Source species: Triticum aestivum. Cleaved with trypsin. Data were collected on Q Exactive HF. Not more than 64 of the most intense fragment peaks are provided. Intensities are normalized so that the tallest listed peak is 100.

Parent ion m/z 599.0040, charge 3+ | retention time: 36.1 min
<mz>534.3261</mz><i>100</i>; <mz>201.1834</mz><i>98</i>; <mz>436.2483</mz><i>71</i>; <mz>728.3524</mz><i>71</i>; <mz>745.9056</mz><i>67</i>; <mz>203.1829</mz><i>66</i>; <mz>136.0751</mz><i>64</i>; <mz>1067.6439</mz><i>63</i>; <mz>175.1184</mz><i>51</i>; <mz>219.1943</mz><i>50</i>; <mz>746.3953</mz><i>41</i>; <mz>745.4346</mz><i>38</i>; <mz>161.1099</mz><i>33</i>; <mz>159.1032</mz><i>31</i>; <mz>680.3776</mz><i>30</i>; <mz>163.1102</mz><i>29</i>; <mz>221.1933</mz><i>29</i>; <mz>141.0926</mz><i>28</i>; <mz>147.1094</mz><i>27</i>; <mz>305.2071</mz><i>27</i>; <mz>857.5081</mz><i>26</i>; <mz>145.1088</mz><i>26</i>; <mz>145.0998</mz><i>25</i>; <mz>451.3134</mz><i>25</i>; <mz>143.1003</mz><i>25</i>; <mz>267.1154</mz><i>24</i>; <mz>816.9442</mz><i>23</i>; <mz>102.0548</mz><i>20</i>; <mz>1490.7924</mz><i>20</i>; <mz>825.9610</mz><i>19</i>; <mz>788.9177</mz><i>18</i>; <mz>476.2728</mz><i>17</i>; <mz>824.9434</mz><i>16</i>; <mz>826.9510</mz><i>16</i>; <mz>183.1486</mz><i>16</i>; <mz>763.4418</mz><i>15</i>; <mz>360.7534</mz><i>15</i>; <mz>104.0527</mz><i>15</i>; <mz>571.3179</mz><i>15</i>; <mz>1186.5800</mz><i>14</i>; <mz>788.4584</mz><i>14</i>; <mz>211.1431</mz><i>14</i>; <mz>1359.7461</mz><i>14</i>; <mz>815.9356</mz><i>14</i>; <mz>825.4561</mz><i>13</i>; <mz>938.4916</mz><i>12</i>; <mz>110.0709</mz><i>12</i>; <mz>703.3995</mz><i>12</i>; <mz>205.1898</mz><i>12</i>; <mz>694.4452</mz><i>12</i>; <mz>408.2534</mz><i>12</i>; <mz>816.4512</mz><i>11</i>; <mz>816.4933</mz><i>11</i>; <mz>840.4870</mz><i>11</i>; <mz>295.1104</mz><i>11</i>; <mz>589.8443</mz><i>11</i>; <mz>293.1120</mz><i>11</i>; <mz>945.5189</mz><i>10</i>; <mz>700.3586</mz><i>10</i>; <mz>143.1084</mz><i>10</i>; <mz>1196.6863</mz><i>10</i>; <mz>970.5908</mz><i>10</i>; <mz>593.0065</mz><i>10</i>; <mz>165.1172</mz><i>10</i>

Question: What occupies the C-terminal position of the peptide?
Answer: Residue: arginine (R).

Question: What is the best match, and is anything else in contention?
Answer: {"(itraq8)-MYEPLYSK(itraq8)R": "99%"}

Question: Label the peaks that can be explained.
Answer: immonium E = 102.05, immonium M = 104.05, immonium Y = 136.08, y1 = 175.12, a1 = 408.25, b1 = 436.25, y6^2 = 534.33, a2 = 571.32, y7-18^2 = 589.84, y8^2 = 680.38, y3 = 694.45, a3 = 700.36, b3 = 728.35, y4-17 = 840.49, y4 = 857.51, b5 = 938.49, y5 = 970.59, y6 = 1067.64, y7 = 1196.69, y8 = 1359.75

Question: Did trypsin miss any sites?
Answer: 1 found, after K8.

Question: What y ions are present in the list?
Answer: y1, y3, y4, y5, y6, y7 and y8.

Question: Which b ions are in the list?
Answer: b1, b3 and b5.